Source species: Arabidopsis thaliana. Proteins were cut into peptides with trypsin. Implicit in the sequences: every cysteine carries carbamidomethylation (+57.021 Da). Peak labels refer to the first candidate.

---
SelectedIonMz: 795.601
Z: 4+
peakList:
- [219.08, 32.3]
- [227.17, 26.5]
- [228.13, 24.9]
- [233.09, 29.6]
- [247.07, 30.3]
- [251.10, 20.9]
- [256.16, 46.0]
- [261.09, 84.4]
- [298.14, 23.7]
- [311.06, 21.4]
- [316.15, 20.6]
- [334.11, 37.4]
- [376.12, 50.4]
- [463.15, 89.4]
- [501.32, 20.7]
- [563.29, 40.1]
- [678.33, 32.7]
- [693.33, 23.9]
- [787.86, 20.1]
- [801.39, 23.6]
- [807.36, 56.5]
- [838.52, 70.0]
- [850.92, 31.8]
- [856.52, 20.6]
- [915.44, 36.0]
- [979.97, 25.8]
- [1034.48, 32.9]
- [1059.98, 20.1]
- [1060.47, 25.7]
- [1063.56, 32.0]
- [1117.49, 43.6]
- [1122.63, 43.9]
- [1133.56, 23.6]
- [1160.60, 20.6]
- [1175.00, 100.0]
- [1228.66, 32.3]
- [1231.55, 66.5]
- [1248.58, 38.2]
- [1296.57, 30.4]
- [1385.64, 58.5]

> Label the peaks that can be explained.
int. DM-CO at 219.08, int. NI at 228.13, int. ME-CO at 233.09, int. DM at 247.07, b3 at 256.16, int. ME at 261.09, int. ISD-H2O at 298.14, int. ISD at 316.15, int. SDM at 334.11, int. DME at 376.12, int. SDME at 463.15, y4 at 563.29, y5 at 678.33, y11++ at 693.33, y6 at 807.36, y14++ at 850.92, y15++ at 915.44, y16++ at 979.97, y8 at 1034.48, y17++ at 1059.98, prec+++ at 1060.47, y18++ at 1117.49, y9 at 1133.56, y19++ at 1175.00, y20++ at 1231.55, y10 at 1248.58, y11 at 1385.64

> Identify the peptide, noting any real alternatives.
AAISDMEIDDCEETTLHDVNIEDEMKR (confidence 99%)